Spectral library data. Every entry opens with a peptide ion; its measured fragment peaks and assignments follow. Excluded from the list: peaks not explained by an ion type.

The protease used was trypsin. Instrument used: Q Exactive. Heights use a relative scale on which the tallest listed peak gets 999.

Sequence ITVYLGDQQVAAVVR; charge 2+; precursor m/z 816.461
<peaks>
101.0714/60 "Imm-Q"
136.0760/369 "Imm-Y"
173.1276/68 "TV-28 internal"
175.1192/222 "y1"
197.1287/332 "b2-18"
200.1400/29 "QV-28 internal"
201.1237/111 "TV internal"
215.1393/169 "b2"
228.1328/32 "QV internal"
235.1444/113 "VY-28 internal"
249.1601/100 "YL-28 internal"
263.1396/50 "VY internal"
274.1889/57 "y2"
277.1542/55 "YL internal"
296.1971/380 "b3-18"
314.2071/31 "b3"
364.1873/107 "TVY internal"
444.2885/59 "y4"
449.2751/48 "a4"
477.2717/35 "b4"
515.3281/130 "y5"
614.3984/117 "y6"
742.4581/101 "y7"
870.5144/254 "y8"
985.5320/81 "y9"
1042.5669/999 "y10"
1155.6534/469 "y11"
</peaks>
Est. probability: 0.99

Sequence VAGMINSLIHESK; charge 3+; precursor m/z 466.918
<peaks>
101.0703/61 "AG-28 internal"
104.0528/940 "Imm-M"
110.0712/552 "Imm-H"
129.0656/37 "AG internal"
129.1021/503 "y1-18"
130.0859/201 "y1-17"
143.1175/999 "a2"
147.1123/194 "y1"
161.0733/322 "GM-28 internal"
171.1123/524 "b2"
173.1284/170 "SL-28 internal"
183.1124/43 "SL-18 internal"
189.0685/223 "GM internal"
201.1226/134 "SL internal"
202.0819/61 "NS internal"
228.1331/309 "b3"
234.1437/208 "y2"
239.1131/74 "HE-28 internal"
249.0984/82 "HE-18 internal"
251.1485/135 "IH internal"
260.1055/199 "AGM internal"
267.1077/435 "HE internal"
297.1547/57 "INS-18 internal"
315.1652/201 "INS internal"
336.1282/39 "HES-18 internal"
345.1743/286 "y3-18"
354.1386/51 "HES internal"
363.1869/195 "y3"
380.1917/115 "IHE internal"
428.2487/45 "INSL internal"
451.2657/67 "SLIH internal"
482.2357/61 "y4-18"
500.2448/793 "y4"
511.7849/32 "y9-18^2"
613.3282/335 "y5"
726.4061/88 "y6"
813.4435/338 "y7"
910.4606/80 "y8-17"
927.4832/507 "y8"
1040.5737/111 "y9"
</peaks>
Est. probability: 0.99

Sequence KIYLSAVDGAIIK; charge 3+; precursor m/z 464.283
<peaks>
129.1028/425 "y1-18"
130.0869/182 "y1-17"
136.0758/261 "Imm-Y"
147.1132/373 "y1"
242.1503/108 "GAI internal"
242.1870/60 "b2"
244.0933/468 "DGA internal"
260.1975/346 "y2"
294.1824/83 "b5-18^2"
343.1629/61 "AVDG internal"
357.1776/377 "DGAI internal"
373.2819/102 "y3"
405.2505/86 "b3"
435.2252/66 "YLSA internal"
501.3406/354 "y5"
518.3335/83 "b4"
587.3560/179 "b5-18"
605.3693/79 "b5"
616.3679/999 "y6"
648.4100/176 "a6"
658.3923/128 "b6-18"
676.4058/442 "b6"
715.4373/210 "y7"
</peaks>
Est. probability: 0.99